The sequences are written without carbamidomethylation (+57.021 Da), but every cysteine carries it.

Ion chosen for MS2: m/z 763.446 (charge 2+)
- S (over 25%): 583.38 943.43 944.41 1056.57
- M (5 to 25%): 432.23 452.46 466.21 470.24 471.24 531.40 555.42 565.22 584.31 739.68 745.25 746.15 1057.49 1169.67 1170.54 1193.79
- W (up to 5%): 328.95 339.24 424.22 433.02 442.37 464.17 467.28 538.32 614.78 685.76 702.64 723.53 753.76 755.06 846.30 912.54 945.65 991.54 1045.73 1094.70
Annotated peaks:
y4	432.23
y5 +V	531.40
y7 +DV	745.25
y8 +T	846.30
y9 +P	943.43
y10 +L	1056.57
y11 +I	1169.67
b5	470.24
b6 +L	583.38
b11	1094.70
b12 +V	1193.79
b4-H2O	339.24
b5-H2O	452.46
b6-H2O	565.22
a5	442.37
a6	555.42
b5+i	471.24
b6+i	584.31
y9+i	944.41
y10+i	1057.49
y11+i	1170.54
Assignment: GVSLILPTDVVVADK
P(correct): 50%
Runners-up: GVSLLLPTDVVVADK, probability 50%
These differ only by I and L, which have the same mass.
Precursor neutral mass: 1524.877 Da

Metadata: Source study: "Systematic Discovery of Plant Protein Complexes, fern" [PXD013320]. The biological material was derived from Ceratopteris richardii. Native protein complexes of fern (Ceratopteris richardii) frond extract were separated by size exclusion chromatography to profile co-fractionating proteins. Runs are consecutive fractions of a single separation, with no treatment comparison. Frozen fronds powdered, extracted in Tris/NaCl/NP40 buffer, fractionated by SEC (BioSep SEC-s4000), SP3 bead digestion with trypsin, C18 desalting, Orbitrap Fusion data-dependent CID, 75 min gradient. Sample conditions: run type: fraction series; material: frond extract; extract: native extract, size exclusion chromatography. Protease for the digest: trypsin. MS used: Orbitrap Fusion. MS2 resolution: low (0.5 m/z tolerance).